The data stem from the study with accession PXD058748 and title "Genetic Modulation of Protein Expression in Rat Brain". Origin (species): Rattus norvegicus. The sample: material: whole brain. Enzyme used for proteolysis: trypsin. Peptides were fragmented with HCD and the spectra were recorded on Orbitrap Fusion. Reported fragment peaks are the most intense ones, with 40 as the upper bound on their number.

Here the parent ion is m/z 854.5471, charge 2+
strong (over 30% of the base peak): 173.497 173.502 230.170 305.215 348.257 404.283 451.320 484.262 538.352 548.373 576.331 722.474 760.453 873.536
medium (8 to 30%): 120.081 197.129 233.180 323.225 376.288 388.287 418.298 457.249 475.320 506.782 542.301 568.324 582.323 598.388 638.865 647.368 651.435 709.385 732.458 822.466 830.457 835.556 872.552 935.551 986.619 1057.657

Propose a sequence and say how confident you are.
(tmtpro)-VGDALLLAISK(tmtpro)
Confidence in the match: 0.99

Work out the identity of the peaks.
ion	m/z
y1	451.320
y2	538.352
y3	651.435
y4	722.474
y5	835.556
b1	404.283
b3	576.331
b4	647.368
b5	760.453
b6	873.536
b7	986.619
b8	1057.657
a1	376.288
a5	732.458
intact tag	305.215

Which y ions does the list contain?
y1, y2, y3, y4 and y5.